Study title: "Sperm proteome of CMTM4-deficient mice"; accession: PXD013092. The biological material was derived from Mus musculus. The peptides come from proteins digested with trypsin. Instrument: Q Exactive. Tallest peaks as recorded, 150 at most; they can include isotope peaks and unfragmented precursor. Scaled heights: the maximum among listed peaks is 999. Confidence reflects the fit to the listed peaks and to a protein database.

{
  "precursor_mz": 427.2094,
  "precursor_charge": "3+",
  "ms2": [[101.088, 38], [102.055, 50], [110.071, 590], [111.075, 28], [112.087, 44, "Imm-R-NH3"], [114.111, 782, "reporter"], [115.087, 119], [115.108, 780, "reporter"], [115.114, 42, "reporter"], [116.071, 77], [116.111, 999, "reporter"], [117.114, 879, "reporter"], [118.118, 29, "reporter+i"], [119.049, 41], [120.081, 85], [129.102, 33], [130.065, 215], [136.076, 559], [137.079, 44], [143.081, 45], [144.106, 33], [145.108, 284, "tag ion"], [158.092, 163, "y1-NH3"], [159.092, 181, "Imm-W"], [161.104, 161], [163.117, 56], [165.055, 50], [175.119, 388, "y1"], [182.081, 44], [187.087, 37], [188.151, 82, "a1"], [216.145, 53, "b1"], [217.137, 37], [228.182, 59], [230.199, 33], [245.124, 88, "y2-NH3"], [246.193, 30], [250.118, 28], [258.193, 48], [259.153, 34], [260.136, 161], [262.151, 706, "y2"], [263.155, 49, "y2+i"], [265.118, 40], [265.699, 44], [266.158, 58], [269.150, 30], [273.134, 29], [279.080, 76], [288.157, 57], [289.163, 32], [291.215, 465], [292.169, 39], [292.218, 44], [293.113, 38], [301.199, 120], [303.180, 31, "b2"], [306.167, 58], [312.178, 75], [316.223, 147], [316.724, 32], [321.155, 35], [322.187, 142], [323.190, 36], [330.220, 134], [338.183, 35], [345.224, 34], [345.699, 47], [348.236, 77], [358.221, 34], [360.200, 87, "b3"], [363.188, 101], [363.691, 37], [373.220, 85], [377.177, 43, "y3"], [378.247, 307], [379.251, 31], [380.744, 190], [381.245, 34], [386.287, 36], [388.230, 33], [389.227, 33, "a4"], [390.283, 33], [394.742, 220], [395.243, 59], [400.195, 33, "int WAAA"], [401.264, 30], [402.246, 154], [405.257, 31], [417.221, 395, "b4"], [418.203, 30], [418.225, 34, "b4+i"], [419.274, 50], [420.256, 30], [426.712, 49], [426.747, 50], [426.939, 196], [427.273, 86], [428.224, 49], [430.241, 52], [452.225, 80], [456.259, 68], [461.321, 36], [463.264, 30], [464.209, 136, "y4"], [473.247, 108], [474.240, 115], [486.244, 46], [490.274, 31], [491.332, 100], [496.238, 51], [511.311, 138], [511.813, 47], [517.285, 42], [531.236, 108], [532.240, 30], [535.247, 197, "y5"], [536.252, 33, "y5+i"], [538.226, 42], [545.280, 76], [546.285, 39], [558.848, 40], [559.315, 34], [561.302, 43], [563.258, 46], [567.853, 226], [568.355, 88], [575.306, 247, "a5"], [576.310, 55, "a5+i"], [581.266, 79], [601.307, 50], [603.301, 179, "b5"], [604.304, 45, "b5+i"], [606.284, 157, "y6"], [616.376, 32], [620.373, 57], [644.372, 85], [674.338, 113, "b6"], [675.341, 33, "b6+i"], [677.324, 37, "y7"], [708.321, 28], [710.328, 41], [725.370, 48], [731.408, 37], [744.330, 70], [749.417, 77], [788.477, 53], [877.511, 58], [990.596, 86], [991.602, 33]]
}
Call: [iTRAQ4plex]-ASGGWAAASDSR (secure)
PTMs: an iTRAQ 4-plex tag on the N-terminus
Share of listed intensity explained: 45%
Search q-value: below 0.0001
Order not shown by the fragments: none